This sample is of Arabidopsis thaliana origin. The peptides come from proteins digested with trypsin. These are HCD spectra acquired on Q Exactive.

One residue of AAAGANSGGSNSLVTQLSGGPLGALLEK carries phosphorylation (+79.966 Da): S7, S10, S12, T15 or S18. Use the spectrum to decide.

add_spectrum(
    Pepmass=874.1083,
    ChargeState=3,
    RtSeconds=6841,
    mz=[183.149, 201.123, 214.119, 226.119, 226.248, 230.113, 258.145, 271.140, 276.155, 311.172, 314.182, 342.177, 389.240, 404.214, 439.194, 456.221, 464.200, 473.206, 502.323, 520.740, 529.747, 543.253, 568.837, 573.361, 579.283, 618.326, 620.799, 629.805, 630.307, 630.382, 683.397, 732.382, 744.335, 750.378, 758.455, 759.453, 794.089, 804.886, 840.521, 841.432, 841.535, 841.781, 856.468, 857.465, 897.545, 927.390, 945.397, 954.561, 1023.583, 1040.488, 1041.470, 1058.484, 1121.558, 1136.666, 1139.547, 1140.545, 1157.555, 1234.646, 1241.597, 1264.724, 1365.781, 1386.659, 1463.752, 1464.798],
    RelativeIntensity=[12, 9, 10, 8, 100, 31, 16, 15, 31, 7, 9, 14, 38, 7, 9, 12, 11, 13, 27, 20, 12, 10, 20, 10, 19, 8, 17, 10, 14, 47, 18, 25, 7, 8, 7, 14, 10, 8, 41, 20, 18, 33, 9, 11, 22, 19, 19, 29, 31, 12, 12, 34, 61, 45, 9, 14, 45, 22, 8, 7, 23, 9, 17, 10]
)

A fit to y11 at 1121.558, y12 at 1234.646 and b16 at 1386.659 is obtained with S18 and not with T15. The fragment evidence, b13 at 1058.484, y11 at 1121.558 and b14 at 1157.555, agrees with S18 but not with S12. b13 at 1058.484, y11 at 1121.558 and b14 at 1157.555 can be matched with the modification on S18, but not with it on S10. The site is S18: AAAGANSGGSNSLVTQLS(+79.97)GGPLGALLEK.

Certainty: near certain, 99%
Explained peaks: 276.155 y2, 389.240 y3, 502.323 y4, 573.361 y5, 630.382 y6, 840.521 y8, 897.545 y9, 954.561 y10, 1121.558 y11, 1234.646 y12, 1463.752 y14, 732.382 y14++, 214.119 b3, 271.140 b4, 342.177 b5, 456.221 b6, 543.253 b7, 945.397 b12, 1058.484 b13, 1157.555 b14, 1386.659 b16, 258.145 y2-H2O, 1023.583 y11-H3PO4, 1136.666 y12-H3PO4, 568.837 y12-H3PO4++, 1264.724 y13-H3PO4, 1365.781 y14-H3PO4, 683.397 y14-H3PO4++, 439.194 b6-NH3, 927.390 b12-H2O, 1041.470 b13-NH3, 1139.547 b14-H2O, 314.182 a5, 201.123 int SL, 230.113 int TQ